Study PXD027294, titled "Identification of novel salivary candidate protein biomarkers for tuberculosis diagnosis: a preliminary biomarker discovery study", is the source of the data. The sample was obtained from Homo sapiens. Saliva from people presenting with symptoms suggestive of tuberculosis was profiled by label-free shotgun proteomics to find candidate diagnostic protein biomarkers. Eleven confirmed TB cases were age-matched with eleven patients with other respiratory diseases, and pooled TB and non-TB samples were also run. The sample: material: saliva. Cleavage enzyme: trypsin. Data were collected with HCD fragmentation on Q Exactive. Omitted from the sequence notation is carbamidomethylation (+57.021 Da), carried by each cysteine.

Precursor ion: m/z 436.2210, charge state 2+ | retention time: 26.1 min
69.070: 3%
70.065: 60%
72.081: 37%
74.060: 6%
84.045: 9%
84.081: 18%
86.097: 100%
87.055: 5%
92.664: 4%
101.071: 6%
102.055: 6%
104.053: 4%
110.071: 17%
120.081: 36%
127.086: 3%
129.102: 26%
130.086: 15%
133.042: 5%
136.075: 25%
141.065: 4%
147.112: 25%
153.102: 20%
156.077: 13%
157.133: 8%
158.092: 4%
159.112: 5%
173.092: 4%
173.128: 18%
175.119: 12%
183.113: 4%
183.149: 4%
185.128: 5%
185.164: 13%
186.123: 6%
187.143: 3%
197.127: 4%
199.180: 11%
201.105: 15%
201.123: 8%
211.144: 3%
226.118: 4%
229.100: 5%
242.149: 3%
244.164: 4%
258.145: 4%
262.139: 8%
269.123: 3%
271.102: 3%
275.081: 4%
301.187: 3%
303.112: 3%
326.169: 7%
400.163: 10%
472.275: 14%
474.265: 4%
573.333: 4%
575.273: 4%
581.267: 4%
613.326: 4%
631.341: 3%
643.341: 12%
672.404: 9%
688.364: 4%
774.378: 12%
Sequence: PMGNPLDK
Estimated confidence: 95%
Molecular formula: C37H62N10O12S | Calculated mass: 870.4269 Da | Mass error: +0.6 ppm | Matched intensity: 48% | Cleavages seen: 5 of 7 | Taxon: Homo sapiens | Measured neutral mass: 870.427 Da | Termini: one end was not made by the enzyme | Stretches of unproven order: G3-N4, P5-L6
Marked peaks:
69.070: 3% "n/a"
70.065: 60% "imm. P"
72.081: 37% "n/a"
74.060: 6% "n/a"
84.045: 9% "n/a"
84.081: 18% "imm. K-NH3"
86.097: 100% "imm. L/I"
87.055: 5% "imm. N"
92.664: 4% "n/a"
101.071: 6% "n/a"
102.055: 6% "n/a"
104.053: 4% "imm. M"
110.071: 17% "n/a"
120.081: 36% "n/a"
127.086: 3% "n/a"
129.102: 26% "y1-H2O"
130.086: 15% "y1-NH3"
133.042: 5% "n/a"
136.075: 25% "n/a"
141.065: 4% "n/a"
147.112: 25% "y1"
153.102: 20% "n/a"
156.077: 13% "n/a"
157.133: 8% "n/a"
158.092: 4% "n/a"
159.112: 5% "n/a"
173.092: 4% "n/a"
173.128: 18% "n/a"
175.119: 12% "n/a"
183.113: 4% "n/a"
183.149: 4% "n/a"
185.128: 5% "n/a"
185.164: 13% "n/a"
186.123: 6% "n/a"
187.143: 3% "n/a"
197.127: 4% "n/a"
199.180: 11% "n/a"
201.105: 15% "a2"
201.123: 8% "n/a"
211.144: 3% "n/a"
226.118: 4% "n/a"
229.100: 5% "b2"
242.149: 3% "n/a"
244.164: 4% "n/a"
258.145: 4% "n/a"
262.139: 8% "y2"
269.123: 3% "internal GNP"
271.102: 3% "n/a"
275.081: 4% "n/a"
301.187: 3% "n/a"
303.112: 3% "internal MGN"
326.169: 7% "internal PLD"
400.163: 10% "b4"
472.275: 14% "y4"
474.265: 4% "n/a"
573.333: 4% "n/a"
575.273: 4% "n/a"
581.267: 4% "n/a"
613.326: 4% "n/a"
631.341: 3% "n/a"
643.341: 12% "y6"
672.404: 9% "n/a"
688.364: 4% "n/a"
774.378: 12% "y7"